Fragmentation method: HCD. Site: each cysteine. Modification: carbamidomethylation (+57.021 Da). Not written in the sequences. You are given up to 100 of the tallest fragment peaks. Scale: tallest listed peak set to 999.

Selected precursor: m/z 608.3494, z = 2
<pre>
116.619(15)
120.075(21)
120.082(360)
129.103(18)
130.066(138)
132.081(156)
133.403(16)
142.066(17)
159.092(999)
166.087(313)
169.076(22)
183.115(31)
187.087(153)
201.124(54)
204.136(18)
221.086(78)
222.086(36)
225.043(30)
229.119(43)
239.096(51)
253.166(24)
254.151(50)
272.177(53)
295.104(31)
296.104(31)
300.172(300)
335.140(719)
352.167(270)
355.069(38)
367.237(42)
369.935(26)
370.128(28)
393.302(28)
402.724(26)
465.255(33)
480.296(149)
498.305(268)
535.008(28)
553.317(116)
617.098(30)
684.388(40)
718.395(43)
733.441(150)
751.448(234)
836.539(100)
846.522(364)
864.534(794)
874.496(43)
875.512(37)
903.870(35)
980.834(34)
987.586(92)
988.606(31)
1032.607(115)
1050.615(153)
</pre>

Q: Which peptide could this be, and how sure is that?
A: EVLRPGVLWF
Probability: 99%

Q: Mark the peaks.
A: 120.082 F immonium | 159.092 W immonium | 166.087 y1+ | 201.124 a2+ | 229.119 b2+ | 254.151 internal PGV | 272.177 internal LW-CO | 300.172 internal LW | 352.167 y2+ | 367.237 internal PGVL | 465.255 y3+ | 480.296 b4-H2O+ | 498.305 b4+ | 553.317 internal PGVLW | 718.395 y6+ | 733.441 b7-H2O+ | 751.448 b7+ | 836.539 a8+ | 846.522 b8-H2O+ | 864.534 b8+ | 874.496 y7+ | 987.586 y8+ | 1032.607 b9-H2O+ | 1050.615 b9+